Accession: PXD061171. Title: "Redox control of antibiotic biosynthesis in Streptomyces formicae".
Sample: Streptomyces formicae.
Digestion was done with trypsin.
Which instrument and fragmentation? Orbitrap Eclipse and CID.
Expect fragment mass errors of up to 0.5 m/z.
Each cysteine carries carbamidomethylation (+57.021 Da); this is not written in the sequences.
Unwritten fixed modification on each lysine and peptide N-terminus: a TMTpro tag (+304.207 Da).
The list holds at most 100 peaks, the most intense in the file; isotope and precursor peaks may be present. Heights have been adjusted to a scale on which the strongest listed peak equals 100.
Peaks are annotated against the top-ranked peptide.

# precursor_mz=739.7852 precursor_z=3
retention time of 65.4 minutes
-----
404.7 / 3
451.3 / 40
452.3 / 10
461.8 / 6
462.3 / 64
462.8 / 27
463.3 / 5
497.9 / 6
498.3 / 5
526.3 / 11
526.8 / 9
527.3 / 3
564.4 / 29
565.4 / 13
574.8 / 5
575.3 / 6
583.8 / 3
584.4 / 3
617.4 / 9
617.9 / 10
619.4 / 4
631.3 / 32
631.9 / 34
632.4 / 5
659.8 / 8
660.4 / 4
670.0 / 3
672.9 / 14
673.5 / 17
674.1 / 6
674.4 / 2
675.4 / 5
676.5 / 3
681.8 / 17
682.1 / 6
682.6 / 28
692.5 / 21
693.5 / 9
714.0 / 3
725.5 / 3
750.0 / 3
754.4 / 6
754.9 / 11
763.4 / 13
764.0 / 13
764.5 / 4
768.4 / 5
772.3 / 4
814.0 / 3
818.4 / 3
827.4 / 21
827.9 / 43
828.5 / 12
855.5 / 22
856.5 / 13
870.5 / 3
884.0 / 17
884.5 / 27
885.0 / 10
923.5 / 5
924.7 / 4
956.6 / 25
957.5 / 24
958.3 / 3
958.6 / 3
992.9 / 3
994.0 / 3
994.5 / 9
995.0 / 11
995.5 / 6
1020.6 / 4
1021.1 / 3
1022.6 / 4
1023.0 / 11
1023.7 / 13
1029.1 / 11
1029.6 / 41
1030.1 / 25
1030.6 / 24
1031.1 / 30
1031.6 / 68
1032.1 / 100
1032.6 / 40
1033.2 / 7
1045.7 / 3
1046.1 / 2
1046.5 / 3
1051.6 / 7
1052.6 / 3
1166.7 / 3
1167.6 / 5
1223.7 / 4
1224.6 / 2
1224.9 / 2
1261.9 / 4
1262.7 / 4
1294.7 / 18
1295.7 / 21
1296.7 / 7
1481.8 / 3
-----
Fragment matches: y1 +K = 451.3 | y2 +L = 564.4 | y3 +Q = 692.5 | y4 +Y = 855.5 | y5 +T = 956.6 | y7 +PI = 1166.7 | y7(2+) = 583.8 | y8 +G = 1223.7 | y9 +A = 1294.7 | b3 +KAD = 923.5 | b3(2+) = 462.3 | b4 +A = 994.5 | b5 +G = 1051.6 | b7 +PI = 1261.9 | b7(2+) = 631.9 | b8(2+) +T = 681.8 | b9(2+) +Y = 763.4 | b10(2+) +Q = 827.9 | b11(2+) +L = 884.5 | y3-NH3 = 675.4 | b8-H2O(2+) = 672.9 | b5(2+) or y6-H2O(2+) = 526.3 | b9-NH3(2+) or b9-H2O(2+) = 754.9 | y1 iso1 = 452.3 | y2 iso1 = 565.4 | y3 iso1 = 693.5 | y4 iso1 = 856.5 | y8 iso1 = 1224.6
Best candidate: KADAGPITYQLK (confident)
PTMs: only the fixed ones
Chemical formula: C83[13C]21H172N18[15N]6O27
Monoisotopic mass: 2216.3350 Da
Matched intensity: 37%
Bond coverage: 8 of 11
Source protein: Uncharacterized protein (KY5_6404c, A0A291QIL1)
Position in protein: 111-122
Species: Streptomyces formicae